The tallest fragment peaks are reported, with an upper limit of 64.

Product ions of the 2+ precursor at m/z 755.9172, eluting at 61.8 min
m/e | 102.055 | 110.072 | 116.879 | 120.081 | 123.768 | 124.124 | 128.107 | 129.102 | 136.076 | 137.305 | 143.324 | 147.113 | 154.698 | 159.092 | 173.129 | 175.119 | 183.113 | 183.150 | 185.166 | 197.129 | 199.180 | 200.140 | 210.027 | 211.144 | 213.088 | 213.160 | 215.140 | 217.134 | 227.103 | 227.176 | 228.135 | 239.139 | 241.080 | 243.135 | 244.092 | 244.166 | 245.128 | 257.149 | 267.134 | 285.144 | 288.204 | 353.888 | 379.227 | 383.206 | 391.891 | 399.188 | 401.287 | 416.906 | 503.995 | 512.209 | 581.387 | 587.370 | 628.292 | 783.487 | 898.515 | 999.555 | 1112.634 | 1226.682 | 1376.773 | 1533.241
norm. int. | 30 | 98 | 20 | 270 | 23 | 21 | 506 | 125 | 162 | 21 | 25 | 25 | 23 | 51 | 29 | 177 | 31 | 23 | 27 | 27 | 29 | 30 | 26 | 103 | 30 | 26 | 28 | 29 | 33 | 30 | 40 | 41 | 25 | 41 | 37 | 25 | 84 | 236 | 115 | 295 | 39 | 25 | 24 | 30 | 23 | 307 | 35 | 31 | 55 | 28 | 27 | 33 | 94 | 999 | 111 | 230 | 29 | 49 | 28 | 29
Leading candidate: [+42.0106]-LENITDPVWLLR, 99%
Molecular formula: C70H111N17O20; Calculated mass: 1509.8191 Da; Cleavages seen: 9 of 11; Protein's organism: Homo sapiens; Precursor neutral mass: 1509.820 Da; Residues the ladder does not order: L1-E2, P7-V8
Peak labels: 175.119 y1, 288.204 y2, 401.287 y3, 587.370 y4, 783.487 y6, 898.515 y7, 999.555 y8, 1112.634 y9, 1226.682 y10, 285.144 b2, 399.188 b3, 267.134 b2-H2O, 128.107 a1, 257.149 a2, 197.129 int. PV, 199.180 int. LL-CO, 200.140 int. NI-CO, 213.088 int. DP, 215.140 int. IT, 227.176 int. LL, 228.135 int. NI, 244.092 int. EN, 383.206 int. PVW, 102.055 E immonium, 159.092 W immonium

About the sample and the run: This one is from Homo sapiens. Sample conditions: material: ejaculated spermatozoa. The peptides come from proteins digested with trypsin. Fragmentation technique: HCD.